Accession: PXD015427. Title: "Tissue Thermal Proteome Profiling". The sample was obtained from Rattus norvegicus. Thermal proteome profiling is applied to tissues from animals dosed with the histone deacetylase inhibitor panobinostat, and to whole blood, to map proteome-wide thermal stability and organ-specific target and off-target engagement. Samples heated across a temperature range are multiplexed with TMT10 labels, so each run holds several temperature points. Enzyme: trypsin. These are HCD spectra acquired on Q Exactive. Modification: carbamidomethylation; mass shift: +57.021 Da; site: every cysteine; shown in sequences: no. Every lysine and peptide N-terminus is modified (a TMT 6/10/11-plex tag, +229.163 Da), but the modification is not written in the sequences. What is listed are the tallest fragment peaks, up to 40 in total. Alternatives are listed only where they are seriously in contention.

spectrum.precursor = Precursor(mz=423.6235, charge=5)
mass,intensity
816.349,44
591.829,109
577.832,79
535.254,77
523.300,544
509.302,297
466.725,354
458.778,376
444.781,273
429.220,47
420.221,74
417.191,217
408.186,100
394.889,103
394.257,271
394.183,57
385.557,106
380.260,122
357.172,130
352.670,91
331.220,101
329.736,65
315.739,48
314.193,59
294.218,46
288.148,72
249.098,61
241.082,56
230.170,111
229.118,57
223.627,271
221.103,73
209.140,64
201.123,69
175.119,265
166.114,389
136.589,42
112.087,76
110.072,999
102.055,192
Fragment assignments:
| m/z | ion |
|---|---|
| 175.119 | y1 |
| 331.220 | y2 |
| 166.114 | y2^2 |
| 223.627 | y3^2 |
| 288.148 | y4^2 |
| 352.670 | y5^2 |
| 417.191 | y6^2 |
| 466.725 | y7^2 |
| 535.254 | y8^2 |
| 357.172 | y8^3 |
| 294.218 | b1^2 |
| 329.736 | b2^2 |
| 394.257 | b3^2 |
| 458.778 | b4^2 |
| 523.300 | b5^2 |
| 591.829 | b6^2 |
| 394.889 | b6^3 |
| 314.193 | y2-NH3 |
| 429.220 | y3-NH3 |
| 816.349 | y6-NH3 |
| 408.186 | y6-H2O^2 |
| 420.221 | p-NH3^5 |
| 201.123 | VE-CO internal |
| 229.118 | VE internal |
| 102.055 | imm. E |
| 110.072 | imm. H |
| 112.087 | imm. R-NH3 |
| 230.170 | cleaved tag |
Peptide call: KAEEEHVEEEDRR (confident, 99%)
Mods: only the fixed ones
Elemental formula: C82[13C]8H146N24[15N]2O32
Calculated mass: 2113.0806 Da
Bonds covered: 12 of 12
Precursor neutral mass: 2113.081 Da